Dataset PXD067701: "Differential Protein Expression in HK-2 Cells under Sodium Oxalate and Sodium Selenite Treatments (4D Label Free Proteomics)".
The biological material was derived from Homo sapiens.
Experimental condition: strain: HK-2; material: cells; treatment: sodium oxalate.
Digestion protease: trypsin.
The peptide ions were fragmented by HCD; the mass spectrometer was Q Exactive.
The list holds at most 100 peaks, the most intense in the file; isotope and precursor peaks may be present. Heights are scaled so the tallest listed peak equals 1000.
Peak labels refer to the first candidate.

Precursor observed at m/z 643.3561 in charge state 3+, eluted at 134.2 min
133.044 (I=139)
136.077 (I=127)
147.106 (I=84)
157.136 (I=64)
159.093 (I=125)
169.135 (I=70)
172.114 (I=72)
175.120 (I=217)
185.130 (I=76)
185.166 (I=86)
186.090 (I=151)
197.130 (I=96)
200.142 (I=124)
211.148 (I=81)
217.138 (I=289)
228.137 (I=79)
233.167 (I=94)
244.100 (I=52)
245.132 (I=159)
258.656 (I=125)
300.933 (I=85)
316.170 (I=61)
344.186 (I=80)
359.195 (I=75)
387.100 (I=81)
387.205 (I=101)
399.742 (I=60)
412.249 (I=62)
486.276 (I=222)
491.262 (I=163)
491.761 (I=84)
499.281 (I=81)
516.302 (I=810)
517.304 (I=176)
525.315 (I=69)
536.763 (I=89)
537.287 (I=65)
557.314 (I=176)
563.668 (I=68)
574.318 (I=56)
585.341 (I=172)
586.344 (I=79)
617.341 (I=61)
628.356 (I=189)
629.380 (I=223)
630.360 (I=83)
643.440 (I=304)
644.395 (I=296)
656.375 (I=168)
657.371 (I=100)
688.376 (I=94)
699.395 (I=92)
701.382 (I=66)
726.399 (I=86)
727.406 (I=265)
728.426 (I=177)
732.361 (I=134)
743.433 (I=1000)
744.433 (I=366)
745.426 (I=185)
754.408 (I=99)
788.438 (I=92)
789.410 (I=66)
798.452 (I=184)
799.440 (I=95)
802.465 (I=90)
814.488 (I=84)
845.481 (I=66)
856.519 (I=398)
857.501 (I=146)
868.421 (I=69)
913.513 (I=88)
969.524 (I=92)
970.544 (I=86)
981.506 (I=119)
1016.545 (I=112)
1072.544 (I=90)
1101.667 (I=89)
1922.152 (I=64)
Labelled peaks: immonium C(cam) = 133.044; a2 = 169.135; y1 = 175.120; internal AN = 186.090; b2 = 197.130; internal IN-CO = 200.142; internal IP = 211.148; internal IN = 228.137; internal PF = 245.132; y4 2+ = 258.656; internal PFA = 316.170; internal PFAA = 387.205; b5 = 486.276; y4-NH3 = 499.281; y4 = 516.302; y4 M+1 = 517.304; internal PFAAVA = 557.314; b6 = 585.341; b6 M+1 = 586.344; y5 = 629.380; b7 = 656.375; y6-NH3 = 726.399; b8 = 727.406; y6 = 743.433; y6 M+1 = 744.433; b9 = 798.452; y7 = 856.519; y8 = 1016.545; b11 = 1072.544
Suggested sequence: VPFAAVAAANC[+57.0215]INIPLMR
Probability correct: 0.99
Alternatives: n/a
PTMs: carbamidomethylation on C11
Chemical formula: C86H142N24O22S2
Theoretical neutral mass: 1927.0172 Da
Error: +15.2 ppm
Bonds covered: 12 of 17
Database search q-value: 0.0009